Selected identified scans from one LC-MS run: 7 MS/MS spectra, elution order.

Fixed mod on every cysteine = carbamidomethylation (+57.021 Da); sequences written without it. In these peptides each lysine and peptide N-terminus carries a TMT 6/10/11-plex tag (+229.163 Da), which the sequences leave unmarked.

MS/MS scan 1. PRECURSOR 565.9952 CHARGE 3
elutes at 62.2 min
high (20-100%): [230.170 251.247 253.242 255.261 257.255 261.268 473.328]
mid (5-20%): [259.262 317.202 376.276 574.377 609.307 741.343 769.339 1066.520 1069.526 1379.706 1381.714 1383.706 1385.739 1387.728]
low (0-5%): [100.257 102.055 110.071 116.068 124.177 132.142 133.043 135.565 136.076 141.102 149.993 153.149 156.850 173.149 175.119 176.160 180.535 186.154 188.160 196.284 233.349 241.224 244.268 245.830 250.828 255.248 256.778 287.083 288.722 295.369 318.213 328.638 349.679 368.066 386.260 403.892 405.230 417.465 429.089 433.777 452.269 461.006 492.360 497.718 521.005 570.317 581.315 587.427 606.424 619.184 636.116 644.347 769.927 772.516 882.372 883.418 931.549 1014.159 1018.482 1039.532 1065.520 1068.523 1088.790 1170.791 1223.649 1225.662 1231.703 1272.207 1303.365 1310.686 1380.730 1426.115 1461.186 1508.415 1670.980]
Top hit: SYECPKPK
Match confidence: fairly confident
Alternative assignments: none
Fragment annotation: y1 = 376.276, y2 = 473.328, b1 = 317.202, b3 = 609.307, b4 = 769.339, b6 = 1223.649, a2 = 452.269, a3 = 581.315, a4 = 741.343, immonium E = 102.055, immonium C(cam) = 133.043, immonium Y = 136.076, whole tag = 230.170

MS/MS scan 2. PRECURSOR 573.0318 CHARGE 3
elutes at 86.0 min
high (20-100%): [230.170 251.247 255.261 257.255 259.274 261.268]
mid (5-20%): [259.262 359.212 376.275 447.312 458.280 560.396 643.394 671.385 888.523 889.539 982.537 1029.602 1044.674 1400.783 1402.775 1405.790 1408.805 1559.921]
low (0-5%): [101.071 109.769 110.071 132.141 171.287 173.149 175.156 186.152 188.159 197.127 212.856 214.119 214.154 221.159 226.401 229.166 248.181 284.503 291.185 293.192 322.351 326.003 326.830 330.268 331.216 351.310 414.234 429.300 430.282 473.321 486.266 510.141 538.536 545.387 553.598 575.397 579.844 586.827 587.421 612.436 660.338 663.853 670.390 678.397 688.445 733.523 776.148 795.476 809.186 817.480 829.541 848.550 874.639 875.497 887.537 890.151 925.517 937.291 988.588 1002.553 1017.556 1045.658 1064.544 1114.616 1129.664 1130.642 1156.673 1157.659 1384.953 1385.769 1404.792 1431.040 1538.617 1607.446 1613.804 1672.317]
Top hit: KLEAEQIAK
Match confidence: fairly confident
Alternative assignments: none
Fragment annotation: y1 = 376.275, y2 = 447.312, y3 = 560.396, y4 = 688.445, y5 = 817.480, y6 = 888.523, y7 = 1017.556, y8 = 1130.642, b1 = 587.421, b3 = 829.541, b5 = 1029.602, b6 = 1157.659, y2-H2O = 429.300, y2-NH3 = 430.282, immonium Q = 101.071

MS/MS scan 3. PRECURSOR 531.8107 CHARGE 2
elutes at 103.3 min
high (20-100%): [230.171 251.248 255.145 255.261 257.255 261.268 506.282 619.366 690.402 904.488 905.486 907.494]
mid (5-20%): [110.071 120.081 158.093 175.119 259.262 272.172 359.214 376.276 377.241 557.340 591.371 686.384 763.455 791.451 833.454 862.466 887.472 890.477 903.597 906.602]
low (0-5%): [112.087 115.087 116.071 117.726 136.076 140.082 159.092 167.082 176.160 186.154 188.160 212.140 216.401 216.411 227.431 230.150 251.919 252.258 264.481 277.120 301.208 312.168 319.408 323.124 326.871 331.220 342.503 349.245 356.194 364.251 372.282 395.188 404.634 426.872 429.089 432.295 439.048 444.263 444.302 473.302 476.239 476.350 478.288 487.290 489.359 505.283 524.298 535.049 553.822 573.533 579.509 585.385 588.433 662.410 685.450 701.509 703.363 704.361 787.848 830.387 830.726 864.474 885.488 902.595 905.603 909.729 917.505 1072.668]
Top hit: FEIATPR
Match confidence: confident
Alternative assignments: none
Fragment annotation: y1 = 175.119, y2 = 272.172, y5 = 557.340, y6 = 686.384, b1 = 377.241, b2 = 506.282, b3 = 619.366, b4 = 690.402, b5 = 791.451, y1-NH3 = 158.093, y2-NH3 = 255.145, y3-NH3 = 356.194, a1 = 349.245, a2 = 478.288, a3 = 591.371, a4 = 662.410, a5 = 763.455, immonium R-NH3 = 112.087, immonium F = 120.081, whole tag = 230.171

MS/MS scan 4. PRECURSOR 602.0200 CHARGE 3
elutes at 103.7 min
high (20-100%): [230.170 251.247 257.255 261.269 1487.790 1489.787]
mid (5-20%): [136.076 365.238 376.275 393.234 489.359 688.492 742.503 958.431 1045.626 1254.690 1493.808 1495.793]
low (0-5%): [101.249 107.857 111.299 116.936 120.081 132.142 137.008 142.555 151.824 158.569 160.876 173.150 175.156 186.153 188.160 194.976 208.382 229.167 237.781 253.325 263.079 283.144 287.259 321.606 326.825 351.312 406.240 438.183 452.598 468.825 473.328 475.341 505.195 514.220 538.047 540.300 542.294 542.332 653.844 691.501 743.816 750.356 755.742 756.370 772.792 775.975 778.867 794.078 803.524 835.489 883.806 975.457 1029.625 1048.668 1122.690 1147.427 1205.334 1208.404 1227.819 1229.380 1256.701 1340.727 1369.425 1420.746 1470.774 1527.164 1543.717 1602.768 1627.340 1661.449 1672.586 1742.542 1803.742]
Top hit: YFSESDKLK
Match confidence: fairly confident
Alternative assignments: none
Fragment annotation: y1 = 376.275, y2 = 489.359, y5 = 1048.668, b1 = 393.234, b2 = 540.300, b4 = 756.370, b6 = 958.431, a1 = 365.238, immonium F = 120.081, immonium Y = 136.076, whole tag = 230.170

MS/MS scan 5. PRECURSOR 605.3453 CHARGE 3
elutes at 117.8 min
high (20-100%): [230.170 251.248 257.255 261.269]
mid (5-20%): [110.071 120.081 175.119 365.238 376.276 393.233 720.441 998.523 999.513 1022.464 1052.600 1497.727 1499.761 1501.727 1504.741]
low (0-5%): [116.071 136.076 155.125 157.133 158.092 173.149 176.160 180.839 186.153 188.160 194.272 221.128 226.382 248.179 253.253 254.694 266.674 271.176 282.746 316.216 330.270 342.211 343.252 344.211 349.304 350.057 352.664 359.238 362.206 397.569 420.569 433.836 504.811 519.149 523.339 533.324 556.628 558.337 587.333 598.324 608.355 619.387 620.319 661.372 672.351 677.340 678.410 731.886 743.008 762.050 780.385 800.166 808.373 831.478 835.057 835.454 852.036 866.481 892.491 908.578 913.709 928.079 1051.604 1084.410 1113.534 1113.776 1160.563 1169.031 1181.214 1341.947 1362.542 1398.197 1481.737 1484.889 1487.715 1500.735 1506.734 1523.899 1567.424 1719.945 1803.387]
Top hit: NKDYDTFIAIR
Match confidence: fairly confident
Alternative assignments: none
Fragment annotation: y1 = 175.119, y3 = 359.238, y5 = 619.387, y6 = 720.441, y7 = 835.454, y8 = 998.523, y9 = 1113.534, b1 = 344.211, b6++ = 598.324, y1-NH3 = 158.092, y2-NH3 = 271.176, y3-NH3 = 342.211, a1 = 316.216, immonium F = 120.081, immonium Y = 136.076, whole tag = 230.170

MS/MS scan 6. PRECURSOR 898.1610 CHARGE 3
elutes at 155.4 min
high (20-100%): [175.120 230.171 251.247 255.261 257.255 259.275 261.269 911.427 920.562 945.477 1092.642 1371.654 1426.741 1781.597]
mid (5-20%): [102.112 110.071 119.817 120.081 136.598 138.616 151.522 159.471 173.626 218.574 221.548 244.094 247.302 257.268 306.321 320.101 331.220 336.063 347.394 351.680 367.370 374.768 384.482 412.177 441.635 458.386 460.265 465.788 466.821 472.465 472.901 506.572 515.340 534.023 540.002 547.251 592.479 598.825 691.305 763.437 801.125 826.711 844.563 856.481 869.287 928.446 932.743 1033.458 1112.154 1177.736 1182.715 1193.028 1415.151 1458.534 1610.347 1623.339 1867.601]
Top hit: AKFDATLVSLQDQLEDERR
Match confidence: fairly confident
Alternative assignments: none
Fragment annotation: y1 = 175.120, y2 = 331.220, y3 = 460.265, y7 = 945.477, b4 = 920.562, b6 = 1092.642, y7-NH3 = 928.446, y11-NH3 = 1371.654, immonium F = 120.081, whole tag = 230.171

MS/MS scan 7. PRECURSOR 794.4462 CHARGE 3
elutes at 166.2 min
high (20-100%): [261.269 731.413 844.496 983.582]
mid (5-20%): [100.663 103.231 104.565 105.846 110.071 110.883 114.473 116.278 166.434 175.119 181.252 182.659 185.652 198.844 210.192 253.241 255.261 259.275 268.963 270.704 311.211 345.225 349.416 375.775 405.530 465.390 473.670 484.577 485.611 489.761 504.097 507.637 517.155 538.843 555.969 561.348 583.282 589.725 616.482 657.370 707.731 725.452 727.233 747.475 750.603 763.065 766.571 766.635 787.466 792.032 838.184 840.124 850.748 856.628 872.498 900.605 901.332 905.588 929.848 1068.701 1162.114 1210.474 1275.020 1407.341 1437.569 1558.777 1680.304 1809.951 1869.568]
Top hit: TATIDIPQQSNPVITIDGIR
Match confidence: fairly confident
Alternative assignments: none
Fragment annotation: y1 = 175.119, y3 = 345.225, y7 = 787.466, y9 = 983.582, b5 = 731.413, b6 = 844.496

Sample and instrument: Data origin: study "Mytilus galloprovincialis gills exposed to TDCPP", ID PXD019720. Source organism: Mytilus galloprovincialis. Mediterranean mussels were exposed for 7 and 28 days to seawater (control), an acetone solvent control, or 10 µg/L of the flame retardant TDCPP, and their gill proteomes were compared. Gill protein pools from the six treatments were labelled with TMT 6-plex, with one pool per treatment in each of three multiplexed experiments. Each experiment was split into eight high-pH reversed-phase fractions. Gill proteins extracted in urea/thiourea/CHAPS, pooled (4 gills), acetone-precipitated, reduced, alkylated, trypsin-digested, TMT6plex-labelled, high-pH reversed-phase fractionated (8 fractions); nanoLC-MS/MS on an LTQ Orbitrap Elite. Conditions of this sample: run type: fraction series; material: gills; mixed conditions: control, solvent control (acetone) and TDCPP 10 µg/L at 7 and 28 days; extract: high pH reversed-phase peptide fraction; fraction: fraction 5. Protease used: trypsin. Spectra from LTQ Orbitrap Elite.